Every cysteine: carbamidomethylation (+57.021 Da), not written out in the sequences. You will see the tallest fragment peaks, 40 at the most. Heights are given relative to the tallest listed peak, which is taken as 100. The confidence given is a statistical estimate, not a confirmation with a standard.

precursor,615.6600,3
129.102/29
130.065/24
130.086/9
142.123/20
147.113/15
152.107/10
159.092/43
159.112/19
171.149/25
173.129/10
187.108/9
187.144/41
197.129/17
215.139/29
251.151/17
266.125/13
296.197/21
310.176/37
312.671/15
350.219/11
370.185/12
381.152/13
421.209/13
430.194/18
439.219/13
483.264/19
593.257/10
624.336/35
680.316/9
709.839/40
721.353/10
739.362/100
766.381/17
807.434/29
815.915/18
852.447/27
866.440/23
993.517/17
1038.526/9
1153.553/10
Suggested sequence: LTVLHQDWLN[+0.9840]GKEYK, probability 99%
Error: +6.1 ppm; Backbone bonds with an ion: 12 of 14; Neutral mass: 1843.958 Da; Order taken from the database: H5-Q6, G11-K12
Peak labels:
m/z 129.102: y1-H2O+
m/z 130.086: y1-NH3+
m/z 147.113: y1+
m/z 159.092: W immonium
m/z 187.144: a2+
m/z 197.129: b2-H2O+
m/z 215.139: b2+
m/z 251.151: int. LH
m/z 266.125: int. HQ
m/z 296.197: b3-H2O+
m/z 310.176: y2+
m/z 312.671: y5++
m/z 350.219: int. VLH
m/z 370.185: y6++
m/z 381.152: int. HQD
m/z 421.209: y3-H2O+
m/z 430.194: int. N[+0.9840]GKE
m/z 439.219: y3+
m/z 624.336: y5+
m/z 709.839: y11++
m/z 721.353: y6-H2O+
m/z 739.362: y6+
m/z 766.381: y12++
m/z 807.434: b7+
m/z 815.915: y13++
m/z 852.447: y7+
m/z 866.440: y14++
m/z 993.517: b8+
m/z 1038.526: y8+
m/z 1153.553: y9+

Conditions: Origin (species): Homo sapiens. The sample: material: serum antibodies; clinical group: pemphigus; extract: desmoglein affinity column unbound fraction; method: LC-MS/MS, Q Exactive Plus. Precursors were fragmented using HCD.